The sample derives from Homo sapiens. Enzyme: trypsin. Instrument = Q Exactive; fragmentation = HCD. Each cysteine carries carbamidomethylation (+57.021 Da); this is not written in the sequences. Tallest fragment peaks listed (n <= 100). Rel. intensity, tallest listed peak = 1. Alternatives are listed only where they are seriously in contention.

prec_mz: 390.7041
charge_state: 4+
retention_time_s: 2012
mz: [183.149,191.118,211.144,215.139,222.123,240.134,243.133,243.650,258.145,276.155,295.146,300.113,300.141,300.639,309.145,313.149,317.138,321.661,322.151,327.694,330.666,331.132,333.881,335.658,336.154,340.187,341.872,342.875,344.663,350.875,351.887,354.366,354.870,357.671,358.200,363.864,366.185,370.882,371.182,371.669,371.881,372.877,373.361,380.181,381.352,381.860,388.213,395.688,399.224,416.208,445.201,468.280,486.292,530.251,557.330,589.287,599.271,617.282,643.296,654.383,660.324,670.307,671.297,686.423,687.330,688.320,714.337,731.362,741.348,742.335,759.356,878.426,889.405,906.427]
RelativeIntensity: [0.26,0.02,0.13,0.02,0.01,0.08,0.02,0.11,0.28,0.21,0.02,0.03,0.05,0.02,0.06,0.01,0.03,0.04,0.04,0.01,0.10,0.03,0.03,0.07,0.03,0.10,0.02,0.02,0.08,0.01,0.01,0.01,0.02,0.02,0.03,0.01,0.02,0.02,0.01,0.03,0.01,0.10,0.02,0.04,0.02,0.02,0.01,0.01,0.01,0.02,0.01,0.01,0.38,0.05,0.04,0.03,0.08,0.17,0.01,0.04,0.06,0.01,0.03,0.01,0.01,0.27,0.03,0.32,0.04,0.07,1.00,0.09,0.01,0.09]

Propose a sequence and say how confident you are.
CRVNSAAFPAPIEK
Confidence: almost certain, 99%

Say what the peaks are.
759.36: b7
486.29: y4
731.36: a7
258.15: y2-18
688.32: b6
183.15: int PI-28
276.16: y2
617.28: b5
211.14: int PI
243.65: y4^2+
340.19: int PIE
906.43: b8
878.43: a8
599.27: b5-18
344.66: b6^2+
335.66: b6-18^2+
742.34: b7-17
660.32: a6
309.15: b5^2+
530.25: b4
300.14: b5-18^2+
557.33: y5
380.18: b7^2+
654.38: y6
741.35: b7-18
671.30: b6-17
589.29: a5
300.11: b2-17
317.14: b2
336.15: b6-17^2+
371.67: b7-17^2+
243.13: int IE
416.21: b3
215.14: int IE-28
889.41: b8-17
670.31: b6-18
468.28: y4-18
327.69: y6^2+
445.20: b8-17^2+
388.21: a3

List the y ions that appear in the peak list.
y2, y4, y5 and y6.

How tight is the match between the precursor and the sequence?
Theory gives m/z 390.7054; the error is then -3.4 ppm.

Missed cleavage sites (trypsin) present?
No cut occurred after R2, so the count is 1.

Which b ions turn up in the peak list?
b2, b3, b4, b5, b6, b7 and b8.